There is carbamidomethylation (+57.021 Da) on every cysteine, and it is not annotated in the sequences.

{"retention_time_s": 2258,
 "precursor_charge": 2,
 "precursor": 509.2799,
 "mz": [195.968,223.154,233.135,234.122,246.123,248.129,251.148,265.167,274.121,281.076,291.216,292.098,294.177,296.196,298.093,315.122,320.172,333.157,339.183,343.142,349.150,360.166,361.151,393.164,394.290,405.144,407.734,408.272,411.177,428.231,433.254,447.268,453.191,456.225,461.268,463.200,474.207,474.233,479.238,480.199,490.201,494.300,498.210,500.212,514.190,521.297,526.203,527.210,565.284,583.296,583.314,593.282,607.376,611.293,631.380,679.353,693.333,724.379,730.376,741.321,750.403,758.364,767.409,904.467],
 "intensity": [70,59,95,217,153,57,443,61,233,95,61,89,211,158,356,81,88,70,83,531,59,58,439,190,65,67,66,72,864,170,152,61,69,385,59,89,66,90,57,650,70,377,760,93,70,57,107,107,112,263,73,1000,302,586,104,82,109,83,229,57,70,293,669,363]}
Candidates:
1) LHCISLFK (confidence 99%)
Modifications: only the fixed ones
Elemental formula: C47H76N12O11S
Precursor mass error: -2.4 ppm
Cleavages seen: 6 of 7
Observed mass: 1016.545 Da
Order not shown by the fragments: F7-K8
Peak annotations:
ion	m/z
a2	223.154
b2-H2O	233.135
internal-CI-CO	246.123
b2	251.148
internal-CI	274.121
y2	294.177
internal-HC	298.093
internal-CIS-H2O	343.142
internal-CIS	361.151
b3-H2O	393.164
b3	411.177
internal-CISL	474.233
y4	494.300
internal-HCIS	498.210
a5	583.296
b5-H2O	593.282
y5	607.376
b5	611.293
b6	724.379
y6	767.409
y7	904.467

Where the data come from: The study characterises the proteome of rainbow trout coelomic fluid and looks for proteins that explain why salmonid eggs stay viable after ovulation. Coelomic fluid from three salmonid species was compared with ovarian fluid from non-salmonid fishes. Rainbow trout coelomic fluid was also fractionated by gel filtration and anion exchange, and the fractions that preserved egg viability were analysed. The digesting enzyme was trypsin. The mass spectrometer was timsTOF Pro.